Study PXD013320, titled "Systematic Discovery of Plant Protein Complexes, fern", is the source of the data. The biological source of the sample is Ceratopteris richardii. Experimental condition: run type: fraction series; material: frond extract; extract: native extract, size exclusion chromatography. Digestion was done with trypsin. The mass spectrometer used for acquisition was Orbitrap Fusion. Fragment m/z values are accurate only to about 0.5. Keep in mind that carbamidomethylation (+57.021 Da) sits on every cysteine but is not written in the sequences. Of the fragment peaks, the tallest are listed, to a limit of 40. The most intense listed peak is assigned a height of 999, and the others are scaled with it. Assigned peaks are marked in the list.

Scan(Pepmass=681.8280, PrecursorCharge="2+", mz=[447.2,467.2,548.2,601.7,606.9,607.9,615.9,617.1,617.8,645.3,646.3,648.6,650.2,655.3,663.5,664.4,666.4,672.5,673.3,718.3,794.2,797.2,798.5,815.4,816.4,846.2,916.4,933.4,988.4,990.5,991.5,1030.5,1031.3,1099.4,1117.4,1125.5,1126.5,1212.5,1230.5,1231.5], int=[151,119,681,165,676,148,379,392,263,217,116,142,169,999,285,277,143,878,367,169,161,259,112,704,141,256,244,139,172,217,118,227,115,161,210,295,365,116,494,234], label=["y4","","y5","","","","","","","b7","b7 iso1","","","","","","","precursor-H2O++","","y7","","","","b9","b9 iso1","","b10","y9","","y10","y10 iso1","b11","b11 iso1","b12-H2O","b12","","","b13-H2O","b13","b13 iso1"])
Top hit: DSGIGSQGITNSIN 0.99
Elemental formula: C54H91N17O24
Theoretical neutral mass: 1361.6423 Da
Explained intensity: 46%
Bonds covered: 8 of 13
Specificity: one end was not made by the enzyme
Order not shown by the fragments: D1-I4, S6-Q7, G8-I9